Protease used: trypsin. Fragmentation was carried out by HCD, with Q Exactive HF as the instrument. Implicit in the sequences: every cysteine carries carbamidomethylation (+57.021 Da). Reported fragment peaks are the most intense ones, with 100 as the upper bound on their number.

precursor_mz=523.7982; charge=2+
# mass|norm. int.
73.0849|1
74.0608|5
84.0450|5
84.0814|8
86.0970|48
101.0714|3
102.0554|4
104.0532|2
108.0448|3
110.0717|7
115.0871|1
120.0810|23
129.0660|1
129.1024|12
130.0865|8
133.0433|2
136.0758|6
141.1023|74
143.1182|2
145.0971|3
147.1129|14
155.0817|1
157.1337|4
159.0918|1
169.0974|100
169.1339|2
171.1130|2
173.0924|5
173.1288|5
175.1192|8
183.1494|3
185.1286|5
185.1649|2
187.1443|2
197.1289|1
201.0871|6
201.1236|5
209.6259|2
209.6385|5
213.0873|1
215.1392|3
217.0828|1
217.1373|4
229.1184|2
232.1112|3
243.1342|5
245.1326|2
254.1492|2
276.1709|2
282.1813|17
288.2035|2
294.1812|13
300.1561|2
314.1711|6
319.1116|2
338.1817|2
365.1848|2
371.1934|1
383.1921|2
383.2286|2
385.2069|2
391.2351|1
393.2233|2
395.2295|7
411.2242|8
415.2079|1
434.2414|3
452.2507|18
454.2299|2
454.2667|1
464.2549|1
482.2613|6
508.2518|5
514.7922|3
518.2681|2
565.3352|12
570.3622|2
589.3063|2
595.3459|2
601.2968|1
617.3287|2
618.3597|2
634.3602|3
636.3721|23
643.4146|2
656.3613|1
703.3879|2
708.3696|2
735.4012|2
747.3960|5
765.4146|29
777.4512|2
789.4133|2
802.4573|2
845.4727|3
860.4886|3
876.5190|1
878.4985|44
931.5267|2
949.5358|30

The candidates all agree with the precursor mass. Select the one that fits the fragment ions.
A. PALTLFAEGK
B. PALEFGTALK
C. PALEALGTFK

The peptide is PALEALGTFK (C). Ion types: b and y; matched: 7 for A, 8 for B and 14 for C.

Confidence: 0.99
Peak assignments: 74.0608 -> imm. T, 84.0450 -> imm. E-H2O, 84.0814 -> imm. K-NH3, 86.0970 -> imm. L/I, 102.0554 -> imm. E, 120.0810 -> imm. F, 129.1024 -> y1-H2O, 130.0865 -> y1-NH3, 141.1023 -> a2, 143.1182 -> internal-LG-CO, 147.1129 -> y1, 157.1337 -> internal-AL-CO, 169.0974 -> b2, 171.1130 -> internal-LG, 173.0924 -> internal-EA-CO, 185.1286 -> internal-AL, 201.0871 -> internal-EA, 215.1392 -> internal-LE-CO, 243.1342 -> internal-LE, 276.1709 -> y2-H2O, 282.1813 -> b3, 294.1812 -> y2, 314.1711 -> internal-ALE, 371.1934 -> internal-EALG, 383.2286 -> a4, 385.2069 -> internal-ALEA, 395.2295 -> y3, 411.2242 -> b4, 434.2414 -> y4-H2O, 452.2507 -> y4, 454.2667 -> a5, 464.2549 -> b5-H2O, 482.2613 -> b5, 514.7922 -> parent-H2O^2, 565.3352 -> y5, 595.3459 -> b6, 618.3597 -> y6-H2O, 634.3602 -> b7-H2O, 636.3721 -> y6, 735.4012 -> b8-H2O, 765.4146 -> y7, 860.4886 -> y8-H2O, 878.4985 -> y8, 931.5267 -> y9-H2O, 949.5358 -> y9